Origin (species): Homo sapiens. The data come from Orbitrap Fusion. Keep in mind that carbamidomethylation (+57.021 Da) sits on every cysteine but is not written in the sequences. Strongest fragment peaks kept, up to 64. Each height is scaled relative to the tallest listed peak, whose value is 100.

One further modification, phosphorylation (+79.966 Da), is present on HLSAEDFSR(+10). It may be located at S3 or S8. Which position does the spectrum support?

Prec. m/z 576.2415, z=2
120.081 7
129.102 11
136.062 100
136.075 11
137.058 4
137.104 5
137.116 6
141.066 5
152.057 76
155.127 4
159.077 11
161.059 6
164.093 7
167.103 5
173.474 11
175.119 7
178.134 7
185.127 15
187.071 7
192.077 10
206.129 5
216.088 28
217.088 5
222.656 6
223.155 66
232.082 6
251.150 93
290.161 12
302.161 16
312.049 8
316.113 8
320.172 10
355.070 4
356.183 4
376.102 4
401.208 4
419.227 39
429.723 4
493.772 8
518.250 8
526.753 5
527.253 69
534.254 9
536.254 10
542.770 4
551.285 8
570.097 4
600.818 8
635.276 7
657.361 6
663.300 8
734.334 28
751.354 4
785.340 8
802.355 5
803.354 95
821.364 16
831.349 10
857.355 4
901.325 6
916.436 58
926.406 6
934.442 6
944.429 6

With the modification at S3, the peptide reads HLS(ph)AEDFSR(+10). Ion(s) y3 at 419.227, y4 at 534.254 and y6 at 734.334: match for S3, no match for S8.

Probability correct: 99%
Peak labels:
m/z 120.081: imm F
m/z 185.127: y1
m/z 223.155: a2
m/z 251.150: b2
m/z 316.113: int. AED
m/z 320.172: b3-H3PO4
m/z 419.227: y3
m/z 527.253: precursor-H3PO4++
m/z 534.254: y4
m/z 635.276: b6-H3PO4
m/z 663.300: y5
m/z 734.334: y6
m/z 803.354: y7-H3PO4
m/z 901.325: y7
m/z 916.436: y8-H3PO4